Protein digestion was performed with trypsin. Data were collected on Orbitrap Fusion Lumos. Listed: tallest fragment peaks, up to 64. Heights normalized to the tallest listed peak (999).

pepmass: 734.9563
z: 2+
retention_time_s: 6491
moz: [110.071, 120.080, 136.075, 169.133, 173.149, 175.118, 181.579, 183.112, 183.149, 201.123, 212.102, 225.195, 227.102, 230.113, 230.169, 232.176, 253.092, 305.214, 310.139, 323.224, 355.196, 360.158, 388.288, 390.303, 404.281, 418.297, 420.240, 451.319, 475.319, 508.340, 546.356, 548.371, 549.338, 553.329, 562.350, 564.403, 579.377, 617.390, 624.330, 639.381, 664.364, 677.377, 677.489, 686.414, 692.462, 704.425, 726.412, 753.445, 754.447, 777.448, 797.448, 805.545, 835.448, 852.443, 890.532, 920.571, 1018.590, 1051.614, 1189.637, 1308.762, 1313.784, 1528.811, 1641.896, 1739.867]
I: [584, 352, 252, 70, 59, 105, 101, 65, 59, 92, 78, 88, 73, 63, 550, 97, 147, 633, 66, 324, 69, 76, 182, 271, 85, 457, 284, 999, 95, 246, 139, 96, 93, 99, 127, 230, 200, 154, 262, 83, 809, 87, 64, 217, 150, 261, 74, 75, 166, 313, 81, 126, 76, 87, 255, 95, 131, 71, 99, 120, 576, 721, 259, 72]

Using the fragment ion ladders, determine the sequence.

At charge 2+, a precursor m/z of 734.9563 gives a neutral mass of 1467.898 Da.

The y ladder begins at 19.018 (water plus a proton) and is read from the C-terminus:
y1 451.319: +432.301 = K(+304.21)
y2 579.377: +128.058 = Q
y3 692.462: +113.085 = L/I
y4 805.545: +113.083 = L/I
y5 920.571: +115.026 = D
y6 1051.614: +131.043 = M
Difference between MH+ and the last y ion: 417.29 = L/I with the terminal +304.21

From the N-terminus, the b series, with one proton (1.007) as its origin:
b1 418.297: +417.290 = L/I with the terminal +304.21
b2 549.338: +131.041 = M
b3 664.364: +115.026 = D
b4 777.448: +113.084 = L/I
b5 890.532: +113.084 = L/I
b6 1018.590: +128.058 = Q
End of the b ladder to MH+ - H2O: 432.30 = K(+304.21)

With a calculated mass of 1467.898 Da, (tmtpro)-LMDLLQK(tmtpro) is the matched peptide. Telling L from I takes more than these masses.

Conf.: 99%
Fragment ions: 305.214 [intact tag], 360.158 [internal MDL], 390.303 [a1], 418.297 [b1], 451.319 [y1], 549.338 [b2], 562.350 [y2-17], 579.377 [y2], 664.364 [b3], 692.462 [y3], 777.448 [b4], 805.545 [y4], 890.532 [b5], 920.571 [y5], 1018.590 [b6], 1051.614 [y6]